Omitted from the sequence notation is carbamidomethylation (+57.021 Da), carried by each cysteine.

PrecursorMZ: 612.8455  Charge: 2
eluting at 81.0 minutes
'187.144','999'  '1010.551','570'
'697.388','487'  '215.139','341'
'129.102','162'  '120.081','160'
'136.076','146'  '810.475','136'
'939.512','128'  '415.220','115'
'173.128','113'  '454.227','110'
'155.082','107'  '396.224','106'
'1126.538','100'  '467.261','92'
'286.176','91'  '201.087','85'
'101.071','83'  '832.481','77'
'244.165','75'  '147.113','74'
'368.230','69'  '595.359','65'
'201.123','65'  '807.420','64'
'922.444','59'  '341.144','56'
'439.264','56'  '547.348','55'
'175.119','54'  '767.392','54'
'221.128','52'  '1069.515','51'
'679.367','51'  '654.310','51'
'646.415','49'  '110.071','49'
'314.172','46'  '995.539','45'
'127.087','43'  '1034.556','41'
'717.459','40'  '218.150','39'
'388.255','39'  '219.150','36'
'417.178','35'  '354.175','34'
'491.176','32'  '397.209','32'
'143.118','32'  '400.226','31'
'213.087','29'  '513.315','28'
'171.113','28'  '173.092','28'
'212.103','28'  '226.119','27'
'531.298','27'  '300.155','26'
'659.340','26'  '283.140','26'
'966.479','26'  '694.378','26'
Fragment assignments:
| m/z | ion |
|---|---|
| 147.113 | y1 |
| 244.165 | y2 |
| 697.388 | y6 |
| 810.475 | y7 |
| 939.512 | y8 |
| 1010.551 | y9 |
| 215.139 | b2 |
| 286.176 | b3 |
| 415.220 | b4 |
| 129.102 | y1-H2O |
| 397.209 | b4-H2O |
| 187.144 | a2 |
| 173.092 | int(AE-CO) |
| 201.087 | int(AE) |
| 212.103 | int(PN) |
| 314.172 | int(IAE) |
| 341.144 | int(PNE) |
| 454.227 | int(EIPN) |
Leading candidate: TIAEIPNELPK - 99%
PTMs: none; Matched intensity: 58%

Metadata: The enzyme used for digestion was trypsin. Spectra were recorded on Orbitrap Exploris 480 using HCD fragmentation.